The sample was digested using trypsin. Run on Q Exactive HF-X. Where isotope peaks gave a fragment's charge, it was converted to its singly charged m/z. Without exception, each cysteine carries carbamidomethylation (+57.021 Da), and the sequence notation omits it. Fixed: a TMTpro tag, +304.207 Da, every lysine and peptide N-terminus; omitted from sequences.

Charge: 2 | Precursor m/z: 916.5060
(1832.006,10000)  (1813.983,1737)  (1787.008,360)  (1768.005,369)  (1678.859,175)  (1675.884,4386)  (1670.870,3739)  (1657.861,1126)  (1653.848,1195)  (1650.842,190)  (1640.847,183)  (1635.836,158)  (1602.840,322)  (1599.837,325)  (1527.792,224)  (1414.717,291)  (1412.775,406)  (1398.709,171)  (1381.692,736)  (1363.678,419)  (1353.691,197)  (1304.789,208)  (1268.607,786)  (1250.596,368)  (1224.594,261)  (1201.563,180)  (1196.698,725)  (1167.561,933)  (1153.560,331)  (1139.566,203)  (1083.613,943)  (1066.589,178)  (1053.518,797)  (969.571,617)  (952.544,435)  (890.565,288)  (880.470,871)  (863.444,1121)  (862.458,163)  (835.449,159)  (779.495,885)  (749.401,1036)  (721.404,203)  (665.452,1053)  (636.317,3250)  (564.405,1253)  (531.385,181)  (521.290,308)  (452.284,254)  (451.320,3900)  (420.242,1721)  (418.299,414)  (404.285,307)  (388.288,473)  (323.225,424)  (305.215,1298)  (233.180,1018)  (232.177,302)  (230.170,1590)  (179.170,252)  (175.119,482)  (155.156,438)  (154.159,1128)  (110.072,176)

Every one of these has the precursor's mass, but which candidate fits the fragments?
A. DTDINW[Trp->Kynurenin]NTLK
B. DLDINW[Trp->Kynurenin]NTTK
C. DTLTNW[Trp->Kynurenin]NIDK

A - DTDINW[Trp->Kynurenin]NTLK. Match counts for b and y ions: 17 for A, 4 for B and 6 for C.

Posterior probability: 90%
Fragment assignments: 1832.006 (precursor); 451.320 (y1); 636.317 (b3); 420.242 (b1); 305.215 (tag ion); 564.405 (y2); 863.444 (b5); 665.452 (y3); 749.401 (b4); 1083.613 (y6); 1167.561 (b7); 779.495 (y4); 1053.518 (b6); 1268.607 (b8); 1381.692 (b9); 1196.698 (y7); 969.571 (y5); 952.544 (y5-NH3); 1363.678 (b9-H2O); 1412.775 (y9); 1250.596 (b8-H2O); 521.290 (b2); 1139.566 (a7); 721.404 (a4); 1353.691 (a9); 1066.589 (y6-NH3); 835.449 (a5)